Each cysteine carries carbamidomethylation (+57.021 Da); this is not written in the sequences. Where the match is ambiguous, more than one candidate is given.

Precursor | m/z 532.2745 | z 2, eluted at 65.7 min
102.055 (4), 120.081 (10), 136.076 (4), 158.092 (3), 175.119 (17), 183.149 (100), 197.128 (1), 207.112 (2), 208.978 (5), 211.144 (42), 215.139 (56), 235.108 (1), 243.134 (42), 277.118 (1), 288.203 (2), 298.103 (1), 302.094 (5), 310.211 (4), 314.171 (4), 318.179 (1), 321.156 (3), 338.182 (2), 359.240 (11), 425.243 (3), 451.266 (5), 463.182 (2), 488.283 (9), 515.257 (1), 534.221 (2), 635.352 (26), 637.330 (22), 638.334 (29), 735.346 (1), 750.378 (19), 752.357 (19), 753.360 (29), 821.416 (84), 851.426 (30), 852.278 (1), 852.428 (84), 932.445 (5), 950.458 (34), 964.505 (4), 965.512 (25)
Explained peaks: 175.119 -> y1, 288.203 -> y2, 359.240 -> y3, 488.283 -> y4, 635.352 -> y5, 318.179 -> y5++, 750.378 -> y6, 821.416 -> y7, 950.458 -> y8, 243.134 -> b2, 314.171 -> b3, 158.092 -> y1-NH3, 932.445 -> y8-H2O, 215.139 -> a2, 277.118 -> int FE, 463.182 -> int EADF, 102.055 -> imm. E, 120.081 -> imm. F
Candidates:
* IEADFEAIR (confidence 99%)
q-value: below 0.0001 | Measured neutral mass: 1062.534 Da | Order not fixed by the main ion series: none

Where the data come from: Source species: Arabidopsis thaliana. Experimental condition: strain: Columbia-0; genotype: wild type. Proteolysis was carried out with trypsin. The spectra come from Q Exactive HF, and fragmentation was by HCD.